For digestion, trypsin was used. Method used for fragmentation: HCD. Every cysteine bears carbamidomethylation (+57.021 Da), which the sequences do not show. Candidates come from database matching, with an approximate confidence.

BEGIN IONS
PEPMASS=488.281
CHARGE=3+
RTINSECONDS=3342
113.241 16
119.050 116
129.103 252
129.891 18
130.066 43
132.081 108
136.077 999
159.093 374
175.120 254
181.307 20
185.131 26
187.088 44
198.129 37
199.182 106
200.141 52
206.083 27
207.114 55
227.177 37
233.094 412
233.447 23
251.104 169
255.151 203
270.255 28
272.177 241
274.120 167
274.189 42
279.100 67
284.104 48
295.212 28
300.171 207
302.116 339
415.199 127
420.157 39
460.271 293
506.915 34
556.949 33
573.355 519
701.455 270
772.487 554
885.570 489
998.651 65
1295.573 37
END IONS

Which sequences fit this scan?
YDWLLAKIWVR
Chance of being right: 99%

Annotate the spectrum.
136.077 is immonium Y | 772.487 is y6 | 573.355 is y4 | 885.570 is y7 | 159.093 is immonium W | 302.116 is internal DW | 460.271 is y3 | 701.455 is y5 | 175.120 is y1 | 272.177 is internal WL-CO | 300.171 is internal WL | 251.104 is a2 | 274.120 is internal DW-CO | 415.199 is internal DWL | 199.182 is internal LL-CO | 279.100 is b2 | 998.651 is y8 | 200.141 is internal AK | 274.189 is y2 | 227.177 is internal LL | 185.131 is internal LA